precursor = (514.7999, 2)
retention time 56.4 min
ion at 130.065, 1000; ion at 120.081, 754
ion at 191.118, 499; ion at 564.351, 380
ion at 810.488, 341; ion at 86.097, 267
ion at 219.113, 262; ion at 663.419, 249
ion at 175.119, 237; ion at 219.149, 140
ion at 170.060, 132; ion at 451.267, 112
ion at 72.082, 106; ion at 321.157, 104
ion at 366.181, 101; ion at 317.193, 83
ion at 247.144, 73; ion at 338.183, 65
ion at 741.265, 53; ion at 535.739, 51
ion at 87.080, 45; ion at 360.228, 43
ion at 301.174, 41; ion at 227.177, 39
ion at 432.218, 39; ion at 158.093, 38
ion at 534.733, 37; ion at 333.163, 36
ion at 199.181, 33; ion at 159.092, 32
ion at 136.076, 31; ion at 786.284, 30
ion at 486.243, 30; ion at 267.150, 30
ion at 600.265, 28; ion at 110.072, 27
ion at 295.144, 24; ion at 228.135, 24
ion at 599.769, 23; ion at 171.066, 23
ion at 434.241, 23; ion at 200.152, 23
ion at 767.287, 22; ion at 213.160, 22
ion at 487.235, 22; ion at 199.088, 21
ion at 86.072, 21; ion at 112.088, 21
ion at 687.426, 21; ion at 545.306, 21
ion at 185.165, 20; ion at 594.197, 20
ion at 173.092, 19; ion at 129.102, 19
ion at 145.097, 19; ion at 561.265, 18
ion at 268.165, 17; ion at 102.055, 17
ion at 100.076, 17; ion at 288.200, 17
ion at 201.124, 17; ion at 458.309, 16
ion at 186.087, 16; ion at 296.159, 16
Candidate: AFFVLIYR
Certainty: 0.99
Error: -0.2 ppm; Share of listed intensity explained: 66%; Protein: Lysine--tRNA ligase (lysS, Q0RPT6); Residues: 586-593; Species: Frankia alni
Ions assigned:
120.081 → imm F
191.118 → a2
564.351 → y4
810.488 → y6
86.097 → imm L/I
219.113 → b2
663.419 → y5
175.119 → y1
219.149 → int FV-CO
451.267 → y3
72.082 → imm V
321.157 → y2-NH3
366.181 → b3
247.144 → int FV
338.183 → y2
360.228 → int FVL
227.177 → int LI
158.093 → y1-NH3
199.181 → int LI-CO
136.076 → imm Y
267.150 → int FF-CO
295.144 → int FF
434.241 → y3-NH3
213.160 → int VL
112.088 → imm R-NH3
185.165 → int VL-CO

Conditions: Species: Frankia alni ACN14a. Sample details: strain: ACN14a. Proteolysis: trypsin. These spectra were measured on Q Exactive.